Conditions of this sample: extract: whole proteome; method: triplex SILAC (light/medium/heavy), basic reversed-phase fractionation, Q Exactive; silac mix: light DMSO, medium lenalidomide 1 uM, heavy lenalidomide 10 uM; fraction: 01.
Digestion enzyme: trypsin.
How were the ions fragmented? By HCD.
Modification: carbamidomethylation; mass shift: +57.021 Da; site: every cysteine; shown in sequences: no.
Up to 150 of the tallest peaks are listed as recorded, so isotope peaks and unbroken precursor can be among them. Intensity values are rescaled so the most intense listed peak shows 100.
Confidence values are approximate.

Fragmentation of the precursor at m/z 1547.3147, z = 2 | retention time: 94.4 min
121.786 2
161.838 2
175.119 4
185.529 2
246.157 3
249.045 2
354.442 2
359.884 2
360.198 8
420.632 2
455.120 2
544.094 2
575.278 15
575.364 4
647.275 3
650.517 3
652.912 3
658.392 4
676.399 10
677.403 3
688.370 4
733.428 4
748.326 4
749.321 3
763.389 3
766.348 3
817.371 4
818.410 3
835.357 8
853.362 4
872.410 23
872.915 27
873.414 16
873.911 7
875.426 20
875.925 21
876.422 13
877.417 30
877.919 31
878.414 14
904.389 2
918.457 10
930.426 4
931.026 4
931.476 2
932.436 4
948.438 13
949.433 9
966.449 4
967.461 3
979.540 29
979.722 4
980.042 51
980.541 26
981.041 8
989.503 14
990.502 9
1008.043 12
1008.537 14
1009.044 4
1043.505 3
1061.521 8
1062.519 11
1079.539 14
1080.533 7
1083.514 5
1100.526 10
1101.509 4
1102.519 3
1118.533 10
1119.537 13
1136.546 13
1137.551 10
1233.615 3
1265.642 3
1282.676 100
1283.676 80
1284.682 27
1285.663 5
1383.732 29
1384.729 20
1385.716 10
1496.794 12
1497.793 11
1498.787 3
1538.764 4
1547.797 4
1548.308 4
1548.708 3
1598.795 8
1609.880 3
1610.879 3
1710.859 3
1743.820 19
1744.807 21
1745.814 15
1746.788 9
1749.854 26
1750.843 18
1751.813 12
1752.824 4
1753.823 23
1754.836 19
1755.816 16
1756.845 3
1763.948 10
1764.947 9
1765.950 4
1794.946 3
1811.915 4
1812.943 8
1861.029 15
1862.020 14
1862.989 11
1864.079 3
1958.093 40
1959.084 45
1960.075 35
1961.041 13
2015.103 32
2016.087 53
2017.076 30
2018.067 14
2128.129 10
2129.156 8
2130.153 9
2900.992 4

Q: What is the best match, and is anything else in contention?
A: NFSGTASTSLLGPPPGLLTPPVATELSQNAR
Chance of being right: 99%

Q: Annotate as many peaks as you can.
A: 1282.68 y12, 1283.68 y12 isotope, 980.04 y19 2+ isotope, 1959.08 y19 isotope, 1958.09 y19, 1960.08 y19 2nd isotope, 2015.10 y20, 1383.73 y13, 979.54 y19 2+, 1284.68 y12 2nd isotope, 980.54 y19 2+ 2nd isotope, 1384.73 y13 isotope, 575.28 y5, 1861.03 y18, 1079.54 b11, 1862.02 y18 isotope, 989.50 y9, 1008.54 y20 2+ isotope, 1119.54 b12-NH3, 948.44 b10-H2O, 1136.55 b12, 1008.04 y20 2+, 1496.79 y14, 1062.52 b11-NH3, 1497.79 y14 isotope, 1118.53 b12-H2O, 918.46 y8, 1763.95 y17, 1137.55 b12 isotope, 990.50 y9 isotope, 949.43 b10-H2O isotope, 1764.95 y17 isotope, 360.20 y3, 1061.52 b11-H2O, 981.04 y19 2+ 3rd isotope, 835.36 b9-H2O, 1080.53 b11 isotope, 175.12 y1, 966.45 b10, 688.37 y6, 1009.04 y20 2+ 2nd isotope, 748.33 b8-H2O, 853.36 b9, 931.03 y18 2+, 1765.95 y17 2nd isotope, 1609.88 y15, 1610.88 y15 isotope, 1498.79 y14 2nd isotope, 1265.64 y12-NH3, 1794.95 b19-NH3, 1233.62 b13, 766.35 b8, 967.46 b10 isotope, 647.28 b7-H2O, 246.16 y2

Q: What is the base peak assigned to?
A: The peak at m/z 1282.676 comes from y12, that is, the last 12 residues (PPVATELSQNAR), charge 1+.

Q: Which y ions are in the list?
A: y1, y2, y3, y5, y6, y8, y9, y12, y13, y14, y15, y17, y18, y19 and y20.

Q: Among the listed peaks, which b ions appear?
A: b8, b9, b10, b11, b12 and b13.

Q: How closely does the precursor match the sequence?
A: Calc. m/z 1547.3144, error +0.2 ppm.